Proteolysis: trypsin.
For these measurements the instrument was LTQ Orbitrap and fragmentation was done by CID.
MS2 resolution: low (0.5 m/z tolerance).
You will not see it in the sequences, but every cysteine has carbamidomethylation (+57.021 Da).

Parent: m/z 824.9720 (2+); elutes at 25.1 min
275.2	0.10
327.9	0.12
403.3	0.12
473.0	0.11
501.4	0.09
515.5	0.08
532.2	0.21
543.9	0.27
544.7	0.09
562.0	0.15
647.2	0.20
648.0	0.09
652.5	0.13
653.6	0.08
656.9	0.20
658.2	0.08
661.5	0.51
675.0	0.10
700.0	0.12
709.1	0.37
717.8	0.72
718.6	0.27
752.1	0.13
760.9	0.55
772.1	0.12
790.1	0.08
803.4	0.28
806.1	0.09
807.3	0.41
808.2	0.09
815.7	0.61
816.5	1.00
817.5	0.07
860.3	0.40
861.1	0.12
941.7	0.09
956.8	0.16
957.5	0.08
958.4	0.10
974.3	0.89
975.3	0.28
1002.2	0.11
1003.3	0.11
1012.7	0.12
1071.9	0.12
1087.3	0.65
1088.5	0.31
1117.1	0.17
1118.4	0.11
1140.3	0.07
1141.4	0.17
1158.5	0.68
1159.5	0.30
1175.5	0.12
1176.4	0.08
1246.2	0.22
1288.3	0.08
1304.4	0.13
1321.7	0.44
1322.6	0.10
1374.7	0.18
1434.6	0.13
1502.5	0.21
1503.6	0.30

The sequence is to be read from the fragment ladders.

A precursor at m/z 824.9720 with charge 2+ means a neutral mass of 1647.929 Da.

Here is the y series, read from the C-terminus and starting from water plus a proton (19.018):
y2 275.2: +256.2 = a mass that would fit K/Q + K/Q
y3 403.3: +128.1 = K/Q
y4 532.2: +128.9 = E
y5 647.2: +115.0 = D
y? 803.4: +156.2 = possibly R, or G + V
y? 860.3: +56.9 = G
y? 974.3: +114.0 = N
y? 1087.3: +113.0 = L/I
y? 1158.5: +71.2 = A
y? 1321.7: +163.2 = Y
y? 1434.6: +112.9 = L/I
Remaining mass between the last y ion and MH+: 214.3 = possibly D + V, or L/I + T

From a start of one proton (1.007), the b ions read from the N-terminal end:
b? 327.9: +326.9 = a stretch of undetermined residues
b? 562.0: +234.1 = possibly A + Y, or F + S, or H + P, or M(+15.99) + S
b? 1002.2: +440.2 = a stretch of undetermined residues
b? 1374.7: +372.5 = a mass that would fit W + W
Mass difference, last b ion to MH+ minus H2O: 256.2 = a mass that would fit K/Q + K/Q

What the steps support is (214.3 Da)LYALNG(156.2 Da)DE(K/Q)(256.2 Da); they leave the rest open. Read L as L or I.

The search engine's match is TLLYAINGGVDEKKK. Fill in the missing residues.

TL accounts for the 214.3 gap (calc. 214.132).
GV accounts for the 156.2 gap (calc. 156.090).
KK accounts for the 256.2 gap (calc. 256.190).
The peptide's calculated mass is 1647.920 Da.

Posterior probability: 99%
Fragment ions:
974.3	y9
717.8	y13^2
1158.5	y11
1087.3	y10
815.7	prec-H2O^2
661.5	y12^2
1321.7	y12
860.3	y8
1159.5	y11 iso1
803.4	y7
975.3	y9 iso1
532.2	y4
647.2	y5
1374.7	b13
562.0	b5
1434.6	y13
327.9	b3
403.3	y3
861.1	y8 iso1
473.0	b4-H2O
1002.2	b10
1322.6	y12 iso1
275.2	y2
648.0	y5 iso1
1140.3	y11-H2O